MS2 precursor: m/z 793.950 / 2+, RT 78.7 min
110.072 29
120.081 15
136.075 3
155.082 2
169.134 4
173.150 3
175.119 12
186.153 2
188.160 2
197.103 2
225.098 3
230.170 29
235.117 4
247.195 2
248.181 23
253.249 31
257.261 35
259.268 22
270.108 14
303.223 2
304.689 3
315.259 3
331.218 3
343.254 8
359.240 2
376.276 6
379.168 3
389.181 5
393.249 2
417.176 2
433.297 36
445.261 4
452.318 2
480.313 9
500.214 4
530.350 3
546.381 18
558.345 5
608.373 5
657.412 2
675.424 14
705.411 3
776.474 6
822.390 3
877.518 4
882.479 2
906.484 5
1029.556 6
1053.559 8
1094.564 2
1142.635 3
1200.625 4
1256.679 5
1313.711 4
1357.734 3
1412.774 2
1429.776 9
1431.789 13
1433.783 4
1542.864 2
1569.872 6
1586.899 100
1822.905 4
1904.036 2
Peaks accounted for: 120.081 immonium F, 175.119 y1, 230.170 whole tag, 303.223 a1, 331.218 b1, 445.261 b2, 530.350 a3, 558.345 b3, 705.411 b4, 882.479 y7, 906.484 b6, 1029.556 y8, 1053.559 b7, 1142.635 y9, 1200.625 b8, 1256.679 y10, 1313.711 b9, 1412.774 b10, 1586.899 parent
Call: (tmt)-TNIFSNFFLVR (prob. 90%)
Explained intensity: 37%; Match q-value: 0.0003; Measured neutral mass: 1585.885 Da; Residues the ladder does not order: S5-N6

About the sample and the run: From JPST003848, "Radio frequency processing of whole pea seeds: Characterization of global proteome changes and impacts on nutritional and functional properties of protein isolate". Derived from Lathyrus oleraceus subsp. oleraceus. Protein isolate from pea seeds, TMT labelling, fractionation into 8 fractions per plex, LC-MS/MS on Q Exactive. Conditions of this sample: material: seed protein isolate. Digestion protease: trypsin. These spectra were measured on Q Exactive.